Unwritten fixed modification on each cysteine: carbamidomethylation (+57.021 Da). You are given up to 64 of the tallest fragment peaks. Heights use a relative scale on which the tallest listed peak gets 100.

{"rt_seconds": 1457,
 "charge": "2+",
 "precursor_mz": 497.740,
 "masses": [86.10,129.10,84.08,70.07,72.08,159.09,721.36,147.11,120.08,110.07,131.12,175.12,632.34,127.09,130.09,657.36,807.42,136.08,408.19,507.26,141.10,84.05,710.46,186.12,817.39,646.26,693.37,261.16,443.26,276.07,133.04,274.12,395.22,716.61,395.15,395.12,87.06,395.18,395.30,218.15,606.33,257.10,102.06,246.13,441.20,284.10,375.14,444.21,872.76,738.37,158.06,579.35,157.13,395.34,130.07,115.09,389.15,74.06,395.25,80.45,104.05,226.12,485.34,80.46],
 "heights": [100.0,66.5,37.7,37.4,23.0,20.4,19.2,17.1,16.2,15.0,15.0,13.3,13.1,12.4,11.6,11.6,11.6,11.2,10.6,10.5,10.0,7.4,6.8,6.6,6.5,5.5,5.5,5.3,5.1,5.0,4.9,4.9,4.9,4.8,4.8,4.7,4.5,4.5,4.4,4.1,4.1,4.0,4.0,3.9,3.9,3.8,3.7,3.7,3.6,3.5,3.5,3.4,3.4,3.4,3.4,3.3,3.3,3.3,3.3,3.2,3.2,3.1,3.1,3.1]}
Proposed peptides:
1) LCDVVM(+15.99)NK: 0.99
PTMs: oxidation on M6; Formula: C40H71N11O14S2; Theoretical neutral mass: 993.4623 Da; Share of listed intensity explained: 54%; Bonds covered: 7 of 7; Residues the ladder does not order: none
Annotation:
y_1	147.11
y_2	261.16
y_3	408.19
y_4	507.26
y_5	606.33
y_6	721.36
y_7^2	441.20
b_2	274.12
b_3	389.15
y_1-H2O	129.10
y_1-NH3	130.09
y_4-CH4SO	443.26
y_6-CH4SO	657.36
y_7-CH4SO	817.39
a_2	246.13
internal-CDV	375.14
immonium V	72.08
immonium K-NH3	84.08
immonium L/I	86.10
immonium N	87.06
immonium M	104.05
immonium C(cam)	133.04

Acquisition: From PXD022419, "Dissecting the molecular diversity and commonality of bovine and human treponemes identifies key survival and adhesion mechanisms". Proteolysis was carried out with trypsin. Run on Q Exactive.